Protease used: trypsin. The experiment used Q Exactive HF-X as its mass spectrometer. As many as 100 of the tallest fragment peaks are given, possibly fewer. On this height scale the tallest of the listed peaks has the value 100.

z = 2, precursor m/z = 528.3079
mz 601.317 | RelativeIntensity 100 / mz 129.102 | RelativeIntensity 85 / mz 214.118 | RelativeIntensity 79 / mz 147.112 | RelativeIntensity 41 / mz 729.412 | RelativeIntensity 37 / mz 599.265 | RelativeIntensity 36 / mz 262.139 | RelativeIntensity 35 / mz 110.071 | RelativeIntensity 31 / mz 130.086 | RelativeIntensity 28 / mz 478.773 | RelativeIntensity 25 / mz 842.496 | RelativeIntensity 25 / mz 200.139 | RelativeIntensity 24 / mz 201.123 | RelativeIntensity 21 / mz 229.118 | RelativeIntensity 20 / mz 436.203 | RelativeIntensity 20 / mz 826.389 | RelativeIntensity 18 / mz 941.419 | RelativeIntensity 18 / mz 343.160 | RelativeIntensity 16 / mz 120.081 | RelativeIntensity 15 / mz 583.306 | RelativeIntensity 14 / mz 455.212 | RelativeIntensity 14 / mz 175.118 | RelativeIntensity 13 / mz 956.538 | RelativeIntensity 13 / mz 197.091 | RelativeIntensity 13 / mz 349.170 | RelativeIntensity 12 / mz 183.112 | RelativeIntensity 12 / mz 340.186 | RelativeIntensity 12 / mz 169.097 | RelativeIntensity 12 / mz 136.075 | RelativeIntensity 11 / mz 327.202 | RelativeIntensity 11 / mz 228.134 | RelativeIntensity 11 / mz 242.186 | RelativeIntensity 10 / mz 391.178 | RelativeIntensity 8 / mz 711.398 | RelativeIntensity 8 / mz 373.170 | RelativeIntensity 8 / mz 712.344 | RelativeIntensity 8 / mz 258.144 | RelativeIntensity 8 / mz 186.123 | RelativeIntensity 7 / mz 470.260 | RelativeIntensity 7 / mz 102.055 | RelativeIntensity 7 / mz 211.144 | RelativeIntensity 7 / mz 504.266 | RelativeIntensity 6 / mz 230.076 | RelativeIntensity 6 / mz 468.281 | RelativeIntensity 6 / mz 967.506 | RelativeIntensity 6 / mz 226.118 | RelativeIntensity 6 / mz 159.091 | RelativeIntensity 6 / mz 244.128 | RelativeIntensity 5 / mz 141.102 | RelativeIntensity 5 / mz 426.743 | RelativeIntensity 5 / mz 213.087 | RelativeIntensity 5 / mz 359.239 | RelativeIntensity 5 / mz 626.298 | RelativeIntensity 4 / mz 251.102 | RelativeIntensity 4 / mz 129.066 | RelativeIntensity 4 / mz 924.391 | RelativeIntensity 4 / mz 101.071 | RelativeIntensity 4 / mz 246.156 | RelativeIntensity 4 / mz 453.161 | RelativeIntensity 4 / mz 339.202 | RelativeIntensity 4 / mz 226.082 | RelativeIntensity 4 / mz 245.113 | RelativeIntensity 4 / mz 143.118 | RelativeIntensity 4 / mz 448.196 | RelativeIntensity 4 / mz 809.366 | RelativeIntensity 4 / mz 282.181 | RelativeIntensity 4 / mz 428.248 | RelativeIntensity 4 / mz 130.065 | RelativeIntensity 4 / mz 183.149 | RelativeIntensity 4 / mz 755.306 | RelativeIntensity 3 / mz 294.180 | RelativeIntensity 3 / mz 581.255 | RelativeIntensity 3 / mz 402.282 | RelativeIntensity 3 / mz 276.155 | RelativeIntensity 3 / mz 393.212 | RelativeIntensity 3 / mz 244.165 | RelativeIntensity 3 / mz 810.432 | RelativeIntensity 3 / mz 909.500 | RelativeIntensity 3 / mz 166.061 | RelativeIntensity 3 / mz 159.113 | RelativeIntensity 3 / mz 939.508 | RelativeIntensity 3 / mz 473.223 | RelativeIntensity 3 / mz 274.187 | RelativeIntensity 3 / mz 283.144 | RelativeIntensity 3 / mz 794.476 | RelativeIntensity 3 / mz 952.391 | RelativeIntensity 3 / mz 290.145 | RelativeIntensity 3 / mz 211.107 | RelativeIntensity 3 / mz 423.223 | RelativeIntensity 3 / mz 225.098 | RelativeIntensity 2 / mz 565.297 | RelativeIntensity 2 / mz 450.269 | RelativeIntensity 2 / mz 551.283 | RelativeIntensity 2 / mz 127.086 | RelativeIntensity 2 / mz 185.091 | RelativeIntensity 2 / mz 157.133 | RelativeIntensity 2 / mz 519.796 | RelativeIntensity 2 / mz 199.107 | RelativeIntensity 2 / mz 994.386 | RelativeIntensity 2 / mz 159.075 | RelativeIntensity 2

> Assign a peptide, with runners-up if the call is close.
VNIKPLEDK
P(correct): 0.99
Other possibilities: nothing close

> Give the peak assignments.
102.055 [immonium E] | 129.102 [y1-H2O] | 130.086 [y1-NH3] | 147.112 [y1] | 183.149 [int(PL-CO)] | 186.123 [a2] | 197.091 [b2-NH3] | 200.139 [int(NI-CO)] | 211.144 [int(PL)] | 214.118 [b2] | 228.134 [int(NI)] | 242.186 [int(IK)] | 244.128 [y2-H2O] | 245.113 [y2-NH3] | 262.139 [y2] | 327.202 [b3] | 340.186 [int(PLE)] | 373.170 [y3-H2O] | 391.178 [y3] | 455.212 [int(PLED)] | 468.281 [int(KPLE)] | 470.260 [y8-NH3++] | 478.773 [y8++] | 504.266 [y4] | 519.796 [precursor-NH3++] | 583.306 [y5-H2O] | 601.317 [y5] | 711.398 [y6-H2O] | 729.412 [y6] | 794.476 [b7] | 842.496 [y7] | 909.500 [b8] | 939.508 [y8-NH3] | 956.538 [y8]
Likely interfering peptide: LDNIYSSDK, 2+, precursor 527.75. Ions: 229.118 [b2] | 343.160 [b3] | 349.170 [y3] | 436.203 [y4] | 599.265 [y5] | 712.344 [y6] | 826.389 [y7] | 941.419 [y8]